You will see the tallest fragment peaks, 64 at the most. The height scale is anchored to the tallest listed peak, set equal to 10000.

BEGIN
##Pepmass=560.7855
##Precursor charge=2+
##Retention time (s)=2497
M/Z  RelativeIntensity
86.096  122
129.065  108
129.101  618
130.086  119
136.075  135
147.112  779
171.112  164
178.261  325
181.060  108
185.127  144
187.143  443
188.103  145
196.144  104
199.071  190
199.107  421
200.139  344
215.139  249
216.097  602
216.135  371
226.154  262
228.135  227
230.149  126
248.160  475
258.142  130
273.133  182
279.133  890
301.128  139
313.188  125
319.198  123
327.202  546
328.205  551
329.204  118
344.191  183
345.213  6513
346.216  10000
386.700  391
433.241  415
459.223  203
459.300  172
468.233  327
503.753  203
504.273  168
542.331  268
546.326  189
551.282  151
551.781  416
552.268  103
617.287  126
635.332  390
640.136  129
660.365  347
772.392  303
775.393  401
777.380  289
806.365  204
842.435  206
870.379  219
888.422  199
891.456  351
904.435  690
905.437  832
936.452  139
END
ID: SKQDASPKPY
How sure: 60%
Precursor neutral mass: 1119.556 Da
What each peak is:
  279.133 y2
  905.437 y8
  199.107 b2-NH3
  551.781 prec-H2O^2+
  216.135 b2
  777.380 y7
  842.435 b8
  459.223 b4
  888.422 y8-NH3
  344.191 b3
  504.273 y4
  136.075 immonium Y
  617.287 b6
  552.268 prec-NH3^2+

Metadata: Sample details: organism: Saccharomyces cerevisiae. The peptides come from proteins digested with trypsin. Fragmentation by HCD.